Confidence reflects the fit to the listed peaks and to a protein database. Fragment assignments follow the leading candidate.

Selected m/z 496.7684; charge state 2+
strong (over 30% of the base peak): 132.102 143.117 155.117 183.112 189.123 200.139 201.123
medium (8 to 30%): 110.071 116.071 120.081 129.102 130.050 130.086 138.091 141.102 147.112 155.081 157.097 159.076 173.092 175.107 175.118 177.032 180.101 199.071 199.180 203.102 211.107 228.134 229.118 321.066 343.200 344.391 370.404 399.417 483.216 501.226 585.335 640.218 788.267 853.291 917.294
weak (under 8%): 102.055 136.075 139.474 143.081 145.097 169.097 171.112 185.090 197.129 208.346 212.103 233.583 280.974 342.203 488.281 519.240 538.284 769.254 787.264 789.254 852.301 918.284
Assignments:
- 132.102: y(1) +L
- 189.123: y(2) +G
- 203.102: b(2) +TT
- 519.240: b(6)
- 171.112: y(2)-H2O
- 343.200: y(4)-H2O
- 185.090: b(2)-H2O
- 501.226: b(6)-H2O
- 175.107: a(2)
Peptide matches: {"TTSSAAIATGL": "75%"}
Neutral mass: 991.522 Da

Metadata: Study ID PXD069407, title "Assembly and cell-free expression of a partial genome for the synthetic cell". The sample: material: cell-free expression reaction (PURE system); time: 16 h at 37 °C; extract: tryptic digest. Digested with trypsin. Acquisition was done on Q Exactive.